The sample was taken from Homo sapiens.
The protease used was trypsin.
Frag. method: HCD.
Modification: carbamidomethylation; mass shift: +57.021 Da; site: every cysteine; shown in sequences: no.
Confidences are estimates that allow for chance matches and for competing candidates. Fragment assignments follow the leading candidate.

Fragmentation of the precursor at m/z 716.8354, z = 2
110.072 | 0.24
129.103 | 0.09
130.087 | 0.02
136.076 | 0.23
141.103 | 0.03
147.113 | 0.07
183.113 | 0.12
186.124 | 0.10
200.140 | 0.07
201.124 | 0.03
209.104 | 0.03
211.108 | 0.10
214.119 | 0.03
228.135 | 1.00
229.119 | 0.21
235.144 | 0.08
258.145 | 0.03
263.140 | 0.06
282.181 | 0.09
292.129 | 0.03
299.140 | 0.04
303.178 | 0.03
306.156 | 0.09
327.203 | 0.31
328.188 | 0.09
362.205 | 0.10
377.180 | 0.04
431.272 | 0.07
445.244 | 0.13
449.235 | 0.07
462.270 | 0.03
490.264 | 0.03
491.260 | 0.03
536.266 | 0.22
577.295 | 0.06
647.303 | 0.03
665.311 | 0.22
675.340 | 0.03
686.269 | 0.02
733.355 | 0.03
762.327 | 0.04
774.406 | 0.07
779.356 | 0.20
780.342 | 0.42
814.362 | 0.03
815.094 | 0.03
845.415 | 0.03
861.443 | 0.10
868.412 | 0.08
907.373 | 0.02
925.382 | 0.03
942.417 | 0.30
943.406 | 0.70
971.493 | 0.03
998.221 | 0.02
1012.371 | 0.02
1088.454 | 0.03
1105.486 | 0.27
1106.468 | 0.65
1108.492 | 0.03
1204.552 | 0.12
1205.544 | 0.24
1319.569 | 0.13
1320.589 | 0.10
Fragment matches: y1-H2O+ (129.103); y1-NH3+ (130.087); Imm-Y (136.076); y1+ (147.113); int(NV-CO) (186.124); a2+ (200.140); b2-NH3+ (211.108); int(NV) (214.119); b2+ (228.135); int(VY-CO) (235.144); y2-NH3+ (258.145); int(VY) (263.140); b3+ (327.203); y3+ (362.205); int(NVY) (377.180); y4+ (449.235); a4+ (462.270); b4+ (490.264); y5+ (536.266); y6-H2O+ (647.303); y6+ (665.311); y7-H2O+ (762.327); y7+ (780.342); y8-H2O+ (925.382); y8+ (943.406); y9-H2O+ (1088.454); y9+ (1106.468); y10+ (1205.544); y11+ (1319.569)
Best match: INVYYN(deam)ESSSQK
Confidence: confident
Mods: deamidation on N6 | Formula: C62H93N15O24 | Matched intensity: 64% | Organism: Homo sapiens